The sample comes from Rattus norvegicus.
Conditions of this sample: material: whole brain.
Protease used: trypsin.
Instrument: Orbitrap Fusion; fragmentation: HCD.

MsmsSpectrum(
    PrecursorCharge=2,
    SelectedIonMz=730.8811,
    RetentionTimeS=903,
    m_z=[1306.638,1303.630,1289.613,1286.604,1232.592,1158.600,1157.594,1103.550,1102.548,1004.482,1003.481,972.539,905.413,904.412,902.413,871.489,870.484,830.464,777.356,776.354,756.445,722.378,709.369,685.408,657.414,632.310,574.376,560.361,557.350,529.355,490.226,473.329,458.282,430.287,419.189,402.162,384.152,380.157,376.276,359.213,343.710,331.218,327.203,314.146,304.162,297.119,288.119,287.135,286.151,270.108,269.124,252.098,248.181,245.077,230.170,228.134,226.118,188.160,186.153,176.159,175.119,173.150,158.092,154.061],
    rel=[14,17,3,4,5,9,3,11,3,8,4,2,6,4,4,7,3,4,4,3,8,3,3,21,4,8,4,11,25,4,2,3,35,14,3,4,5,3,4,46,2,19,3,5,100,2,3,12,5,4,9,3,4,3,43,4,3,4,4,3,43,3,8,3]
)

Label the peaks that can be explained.
- y1 +R, 175.119
- y2 +E, 304.162
- y3 +D, 419.189
- y4 +A, 490.226
- y7 +ANT, 776.354
- y8 +Q, 904.412
- y9 +V, 1003.481
- y10 +V, 1102.548
- b1 +(+229.16)-E, 359.213
- b2 +V, 458.282
- b3 +V, 557.350
- b4 +Q, 685.408
- b5 +A, 756.445
- b6 +N, 870.484
- b9 +TAD, 1157.594
- y1-NH3, 158.092
- y2-H2O, 286.151
- y2-NH3, 287.135
- y3-NH3, 402.162
- a1, 331.218
- a2, 430.287
- a3, 529.355
- a4, 657.414
- VQ internal, 228.134
- DE internal, 245.077
- TAD-H2O internal, 270.108
- TAD internal, 288.119
- QAN internal, 314.146
- VVQ internal, 327.203
- intact tag, 230.170

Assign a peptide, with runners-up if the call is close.
1. (+229.16)-EVVQANTADER [0.99]

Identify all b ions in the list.
b1, b2, b3, b4, b5, b6 and b9.

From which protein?
Sestrin 3 (Sesn3, A0ABK0LZQ4), residues 48 to 58.

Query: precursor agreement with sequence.
The calculated m/z is 730.8808, so the error is +0.5 ppm.

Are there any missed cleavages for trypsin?
No site was missed.